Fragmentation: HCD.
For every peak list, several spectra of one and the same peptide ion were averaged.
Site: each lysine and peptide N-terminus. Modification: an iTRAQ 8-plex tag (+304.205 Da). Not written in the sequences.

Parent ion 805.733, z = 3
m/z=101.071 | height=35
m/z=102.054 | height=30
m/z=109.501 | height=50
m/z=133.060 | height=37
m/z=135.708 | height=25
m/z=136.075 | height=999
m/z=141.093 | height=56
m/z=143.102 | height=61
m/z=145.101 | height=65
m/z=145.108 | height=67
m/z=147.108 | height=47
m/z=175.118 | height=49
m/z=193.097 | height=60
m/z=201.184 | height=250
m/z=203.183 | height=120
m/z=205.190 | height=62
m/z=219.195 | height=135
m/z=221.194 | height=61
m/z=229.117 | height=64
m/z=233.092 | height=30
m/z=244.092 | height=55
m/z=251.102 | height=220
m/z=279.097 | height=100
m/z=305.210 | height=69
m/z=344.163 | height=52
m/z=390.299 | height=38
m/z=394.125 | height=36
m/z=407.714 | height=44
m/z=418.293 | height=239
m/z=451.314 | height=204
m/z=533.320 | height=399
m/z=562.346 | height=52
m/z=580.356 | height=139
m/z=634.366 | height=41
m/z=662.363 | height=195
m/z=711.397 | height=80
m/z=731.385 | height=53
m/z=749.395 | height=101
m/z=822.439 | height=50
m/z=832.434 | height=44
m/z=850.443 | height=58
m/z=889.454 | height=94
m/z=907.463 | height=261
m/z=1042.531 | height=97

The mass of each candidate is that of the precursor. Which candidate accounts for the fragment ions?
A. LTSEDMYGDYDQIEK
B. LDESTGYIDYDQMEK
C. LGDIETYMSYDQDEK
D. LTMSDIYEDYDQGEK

B, namely LDESTGYIDYDQMEK.

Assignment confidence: 0.99
Explained peaks: 451.314 y1, 580.356 y2, 711.397 y3, 418.293 b1, 533.320 b2, 662.363 b3, 749.395 b4, 850.443 b5, 907.463 b6, 562.346 y2-H2O, 731.385 b4-H2O, 832.434 b5-H2O, 889.454 b6-H2O, 390.299 a1, 634.366 a3, 822.439 a5, 229.117 ID internal, 244.092 DQ internal, 251.102 DY-CO internal, 279.097 DY internal, 394.125 DYD internal, 101.071 imm Q, 102.054 imm E, 136.075 imm Y, 305.210 intact tag